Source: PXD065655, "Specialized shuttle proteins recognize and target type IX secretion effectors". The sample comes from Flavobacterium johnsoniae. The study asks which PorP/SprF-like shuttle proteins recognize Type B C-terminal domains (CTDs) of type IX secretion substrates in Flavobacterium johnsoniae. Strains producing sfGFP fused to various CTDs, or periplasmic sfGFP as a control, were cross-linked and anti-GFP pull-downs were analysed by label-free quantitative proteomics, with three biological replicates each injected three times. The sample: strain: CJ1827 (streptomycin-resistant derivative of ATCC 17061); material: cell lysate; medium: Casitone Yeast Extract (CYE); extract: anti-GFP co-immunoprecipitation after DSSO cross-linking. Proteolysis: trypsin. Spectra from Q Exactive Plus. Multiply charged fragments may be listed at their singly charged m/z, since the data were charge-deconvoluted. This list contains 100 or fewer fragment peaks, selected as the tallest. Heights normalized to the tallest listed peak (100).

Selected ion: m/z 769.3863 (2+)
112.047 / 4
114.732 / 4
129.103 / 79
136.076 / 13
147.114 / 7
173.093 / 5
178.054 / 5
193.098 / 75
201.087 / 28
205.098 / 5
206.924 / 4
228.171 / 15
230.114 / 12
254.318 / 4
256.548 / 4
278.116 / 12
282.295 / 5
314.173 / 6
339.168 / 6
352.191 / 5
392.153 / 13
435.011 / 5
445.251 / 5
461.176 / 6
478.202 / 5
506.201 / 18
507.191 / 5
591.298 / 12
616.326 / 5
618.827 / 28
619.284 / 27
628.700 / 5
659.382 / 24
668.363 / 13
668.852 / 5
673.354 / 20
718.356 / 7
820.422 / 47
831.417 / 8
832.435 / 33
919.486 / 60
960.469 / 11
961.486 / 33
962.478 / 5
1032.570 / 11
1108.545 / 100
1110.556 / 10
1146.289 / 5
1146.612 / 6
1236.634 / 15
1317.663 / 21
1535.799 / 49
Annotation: 147.114 is y1+, 616.326 is y5+, 673.354 is y6+, 820.422 is y7+, 919.486 is y8+, 1032.570 is y9+, 1146.612 is y10+, 1317.663 is y12+, 278.116 is b2+, 392.153 is b3+, 506.201 is b4+, 619.284 is b5+, 718.356 is b6+, 129.103 is y1-H2O+, 193.098 is a1+, 478.202 is a4+, 136.076 is immonium Y
Hits:
1) (cam)-YGNNIVFGPDKEK	good
Modifications: carbamidomethylation on the N-terminus
Chemical formula: C69H104N18O22
Mass error: +0.5 ppm
Cleavages seen: 9 of 12
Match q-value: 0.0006
From protein: Subtilase family protein (SAMN05444388_101751, A0A1M5H8U8)
Neutral mass: 1536.758 Da
Order not shown by the fragments: P9-E12